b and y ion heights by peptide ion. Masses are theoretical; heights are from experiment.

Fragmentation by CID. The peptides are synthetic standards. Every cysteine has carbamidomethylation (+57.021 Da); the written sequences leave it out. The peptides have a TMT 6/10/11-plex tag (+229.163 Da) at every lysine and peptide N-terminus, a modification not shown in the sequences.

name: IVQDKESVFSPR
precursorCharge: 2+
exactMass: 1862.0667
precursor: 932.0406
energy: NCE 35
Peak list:
272.172  1 y2
343.254  16 b1
359.204  4 y3
442.323  13 b2
506.272  7 y4
570.381  10 b3
586.358  5 b6²⁺
589.840  90 y8²⁺
605.341  5 y5
629.874  9 b7²⁺
647.354  4 y9²⁺
679.408  12 b8²⁺
685.408  86 b4
692.373  38 y6
711.383  3 y10²⁺
752.942  17 b9²⁺
760.917  29 y11²⁺
796.458  26 b10²⁺
821.415  9 y7
844.985  12 b11²⁺
1042.666  7 b5
1171.709  31 b6
1178.673  100 y8
1258.741  6 b7
1293.700  12 y9
1357.809  9 b8
1421.759  14 y10
1504.878  11 b9
1520.827  27 y11
1591.910  8 b10
1688.962  5 b11

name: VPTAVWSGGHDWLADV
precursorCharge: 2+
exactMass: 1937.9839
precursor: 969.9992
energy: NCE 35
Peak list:
329.239  7 b1
456.714  2 y8²⁺
527.339  2 b3
528.741  2 y10²⁺
598.376  8 b4
603.314  3 y5
611.333  8 b10²⁺
621.781  1 y11²⁺
668.846  52 b11²⁺
671.315  4 y12²⁺
697.445  15 b5
706.833  1 y13²⁺
718.341  2 y6
757.357  3 y14²⁺
761.886  61 b12²⁺
805.884  7 y15²⁺
818.428  52 b13²⁺
853.946  66 b14²⁺
855.400  10 y7
883.524  17 b6
911.460  100 b15²⁺
912.421  60 y8
1027.577  5 b8
1056.474  5 y10
1084.599  8 b9
1221.658  8 b10
1242.554  9 y11
1336.685  9 b11
1341.622  2 y12
1412.659  1 y13
1522.764  1 b12
1610.760  12 y15

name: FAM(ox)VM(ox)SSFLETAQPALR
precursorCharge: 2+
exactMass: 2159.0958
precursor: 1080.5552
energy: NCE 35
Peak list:
377.239  38 b1
448.276  25 b2
456.293  38 y4
584.352  12 y5
595.311  12 b3
655.389  12 y6
694.380  25 b4
756.436  38 y7
885.479  25 y8
892.440  12 y16²⁺
928.447  12 b6
998.563  38 y9
1015.479  100 b7
1145.631  25 y10
1232.663  25 y11
1319.695  38 y12
1404.674  12 b10
1466.731  25 y13
1576.759  12 b12
1783.872  25 y16

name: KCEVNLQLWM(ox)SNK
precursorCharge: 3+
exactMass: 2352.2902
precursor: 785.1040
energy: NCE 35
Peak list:
376.276  8 y1
438.754  11 b3²⁺
455.736  5 y5²⁺
488.289  3 b4²⁺
490.319  11 y2
512.278  3 y6²⁺
545.310  21 b5²⁺
576.308  3 y7²⁺
577.351  34 y3
587.428  5 b1
601.852  26 b6²⁺
632.850  3 y8²⁺
665.881  100 b7²⁺
722.423  66 b8²⁺
724.386  24 y4
815.463  21 b9²⁺
888.981  29 b10²⁺
910.465  29 y5
932.497  8 b11²⁺
975.570  5 b4
989.518  8 b12²⁺
1023.549  16 y6
1089.613  5 b5
1151.608  5 y7
1202.697  5 b6
1330.755  8 b7
1443.839  5 b8

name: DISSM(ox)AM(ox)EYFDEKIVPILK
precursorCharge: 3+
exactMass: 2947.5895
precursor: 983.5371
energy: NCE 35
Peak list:
376.276  10 y1
489.360  5 y2
634.957  14 y7²⁺
699.497  100 y4
798.565  14 y5
911.649  14 y6
1019.481  10 b13²⁺
1076.023  14 b14²⁺
1125.557  33 b15²⁺
1126.496  10 b8
1397.950  5 y8
1551.654  5 b11

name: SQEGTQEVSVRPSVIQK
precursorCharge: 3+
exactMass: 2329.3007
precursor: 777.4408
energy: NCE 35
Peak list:
317.202  4 b1
376.276  11 y1
445.261  5 b2
450.789  3 y6²⁺
504.334  9 y2
528.840  3 y7²⁺
574.303  16 b3
578.374  4 y8²⁺
617.418  12 y3
621.890  6 y9²⁺
631.325  4 b4
671.424  34 y10²⁺
715.875  22 b11²⁺
716.487  16 y4
732.373  9 b5
735.946  6 y11²⁺
799.975  6 y12²⁺
803.519  3 y5
807.918  1 b13²⁺
850.499  4 y13²⁺
857.452  5 b14²⁺
860.431  8 b6
879.010  37 y14²⁺
900.572  40 y6
913.994  2 b15²⁺
943.531  11 y15²⁺
978.023  5 b16²⁺
989.474  26 b7
1007.560  12 y16²⁺
1056.673  3 y7
1088.542  100 b8
1175.574  3 b9
1242.773  1 y9
1274.643  2 b10

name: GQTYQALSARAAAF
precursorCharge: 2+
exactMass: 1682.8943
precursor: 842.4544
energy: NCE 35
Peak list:
287.192  12 b1
415.250  28 b2
516.298  25 b3
535.299  7 y5
584.809  2 y11²⁺
606.336  15 y6
635.333  8 y12²⁺
653.359  85 b10²⁺
679.361  33 b4
688.878  13 b11²⁺
693.368  33 y7
699.362  3 y13²⁺
724.396  100 b12²⁺
806.452  27 y8
807.420  80 b5
877.489  27 y9
878.457  90 b6
991.541  47 b7
1005.548  17 y10
1078.573  15 b8
1149.610  7 b9
1168.611  15 y11
1269.659  10 y12

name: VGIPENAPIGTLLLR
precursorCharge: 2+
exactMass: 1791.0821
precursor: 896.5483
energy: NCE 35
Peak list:
329.239  8 b1
386.260  27 b2
499.344  43 b3
647.380  1 y12²⁺
672.440  2 y6
725.440  6 b5
839.482  5 b6
910.520  8 b7
953.614  4 y9
1067.657  9 y10
1120.656  3 b9
1196.700  2 y11
1293.753  100 y12
1391.810  1 b12
1406.837  2 y13
1463.858  16 y14
1504.894  2 b13
1617.978  3 b14

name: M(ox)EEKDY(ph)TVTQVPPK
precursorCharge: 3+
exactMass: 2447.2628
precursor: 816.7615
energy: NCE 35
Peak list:
285.694  1 y3²⁺
376.276  23 y1
377.206  5 b1
473.328  8 y2
554.291  6 b5²⁺
570.381  62 y3
635.291  2 b3
669.450  10 y4
671.354  1 y9²⁺
675.806  2 b6²⁺
726.330  3 b7²⁺
775.864  8 b8²⁺
797.508  4 y5
826.388  2 b9²⁺
890.417  27 b10²⁺
898.556  7 y6
939.952  100 b11²⁺
972.018  1 y12²⁺
997.624  2 y7
1098.672  1 y8
1107.576  2 b5
1341.702  1 y9

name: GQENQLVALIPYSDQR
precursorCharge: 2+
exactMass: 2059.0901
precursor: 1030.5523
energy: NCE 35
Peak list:
287.192  1 b1
303.178  26 y2
415.250  1 b2
418.204  3 y3
505.237  2 y4
544.293  13 b3
637.859  1 y11²⁺
658.336  8 b4
668.300  4 y5
765.353  100 y6
786.394  23 b5
823.431  2 y14²⁺
878.437  21 y7
899.478  29 b6
991.521  23 y8
998.547  71 b7
1062.558  27 y9
1069.584  38 b8
1161.626  13 y10
1182.668  63 b9
1274.710  6 y11
1295.752  93 b10
1392.805  2 b11
1402.769  1 y12
1516.812  8 y13
1555.868  3 b12
1645.854  3 y14
1757.927  34 b14
1885.986  3 b15

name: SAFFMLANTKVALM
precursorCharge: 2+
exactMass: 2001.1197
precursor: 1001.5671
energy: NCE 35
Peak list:
317.202  2 b1
388.239  5 b2
535.308  10 b3
660.883  2 y10²⁺
682.376  14 b4
785.447  45 b10²⁺
790.506  6 y5
813.417  19 b5
834.981  59 b11²⁺
870.500  100 b12²⁺
891.553  5 y6
926.501  72 b6
1076.634  16 y8
1111.581  6 b8
1189.718  11 y9
1212.628  3 b9
1320.758  8 y10
1467.827  8 y11
1614.895  4 y12
1685.932  2 y13

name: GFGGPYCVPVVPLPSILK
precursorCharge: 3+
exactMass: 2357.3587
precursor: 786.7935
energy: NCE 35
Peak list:
287.192  1 b1
301.726  1 y3²⁺
345.242  2 y4²⁺
376.276  59 y1
393.768  23 y5²⁺
434.260  1 b2
450.310  1 y6²⁺
489.360  64 y2
491.282  6 b3
498.836  47 y7²⁺
548.303  23 b4
597.905  3 y9²⁺
602.444  27 y3
645.356  1 b5
646.431  62 y10²⁺
689.476  12 y4
695.965  11 y11²⁺
775.981  12 y12²⁺
808.419  5 b6
857.512  4 y13²⁺
899.613  6 y6
934.549  10 y15²⁺
963.060  2 y16²⁺
968.450  12 b7
996.665  100 y7
1067.518  74 b8
1095.734  4 y8
1194.802  1 y9
1263.639  8 b10
1291.855  16 y10
1362.708  25 b11
1572.845  3 b13